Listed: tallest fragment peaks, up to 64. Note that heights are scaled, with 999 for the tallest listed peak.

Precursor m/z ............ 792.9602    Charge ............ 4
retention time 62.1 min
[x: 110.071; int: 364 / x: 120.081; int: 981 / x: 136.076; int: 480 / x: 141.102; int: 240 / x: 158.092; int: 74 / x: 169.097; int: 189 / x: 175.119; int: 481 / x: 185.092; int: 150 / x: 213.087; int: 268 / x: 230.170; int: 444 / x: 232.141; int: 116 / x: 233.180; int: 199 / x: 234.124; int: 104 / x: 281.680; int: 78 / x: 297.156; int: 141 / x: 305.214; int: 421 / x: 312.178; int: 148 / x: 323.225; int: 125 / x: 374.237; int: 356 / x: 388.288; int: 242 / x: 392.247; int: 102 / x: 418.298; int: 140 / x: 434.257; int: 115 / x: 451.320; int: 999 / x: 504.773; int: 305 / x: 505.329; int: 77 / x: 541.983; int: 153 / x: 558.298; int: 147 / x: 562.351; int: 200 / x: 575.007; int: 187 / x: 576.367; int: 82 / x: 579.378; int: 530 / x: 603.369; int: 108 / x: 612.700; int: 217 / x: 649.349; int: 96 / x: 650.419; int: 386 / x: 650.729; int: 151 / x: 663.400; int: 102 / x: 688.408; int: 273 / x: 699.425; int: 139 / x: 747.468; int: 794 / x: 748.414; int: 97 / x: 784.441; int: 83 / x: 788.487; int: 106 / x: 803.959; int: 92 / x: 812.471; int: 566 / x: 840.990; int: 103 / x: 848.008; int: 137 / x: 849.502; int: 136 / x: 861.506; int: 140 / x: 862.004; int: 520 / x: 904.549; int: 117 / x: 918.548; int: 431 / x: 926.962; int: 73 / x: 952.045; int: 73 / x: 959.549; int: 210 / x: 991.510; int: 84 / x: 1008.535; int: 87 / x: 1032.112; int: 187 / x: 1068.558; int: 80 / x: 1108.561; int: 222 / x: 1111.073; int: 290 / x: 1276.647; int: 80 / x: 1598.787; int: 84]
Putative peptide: [TMTpro]-EIRDK[TMTpro]FPEVIINFPDPAQK[TMTpro], confident
Modified residues: a TMTpro tag on the N-terminus, a TMTpro tag on K5 and a TMTpro tag on K19
Chemical formula: C128[13C]21H237N29[15N]6O39
Monoisotopic mass: 3167.8165 Da
Precursor mass error: -1.5 ppm
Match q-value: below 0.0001
Protein's organism: Homo sapiens
Precursor neutral mass: 3167.812 Da
Order not fixed by the main ion series: I2-F6, P7-E8, I11-N12, P14-D15
Peaks accounted for:
- y1+ +K[TMTpro], 451.320
- y2+ +Q, 579.378
- y3+ +A, 650.419
- y4+ +P, 747.468
- y4++, 374.237
- y6+ +PD, 959.549
- b1+ +[TMTpro]-E, 434.257
- b6++, 699.425
- b8++ +PE, 812.471
- b8+++, 541.983
- b9++ +V, 862.004
- b9+++, 575.007
- b10++ +I, 918.548
- b10+++, 612.700
- b12++ +IN, 1032.112
- b12+++, 688.408
- y2-NH3+, 562.351
- y2-NH3++, 281.680
- b8-NH3++, 803.959
- int. PA-CO, 141.102
- int. PA, 169.097
- int. PD-CO, 185.092
- int. PD, 213.087
- int. PAQ, 297.156
- immonium F, 120.081
- intact tag, 305.214

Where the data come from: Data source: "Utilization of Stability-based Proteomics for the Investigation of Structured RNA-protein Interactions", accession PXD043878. Sample origin: Homo sapiens. The peptides come from proteins digested with trypsin. Mass spectrometer Orbitrap Exploris 480, fragmentation HCD.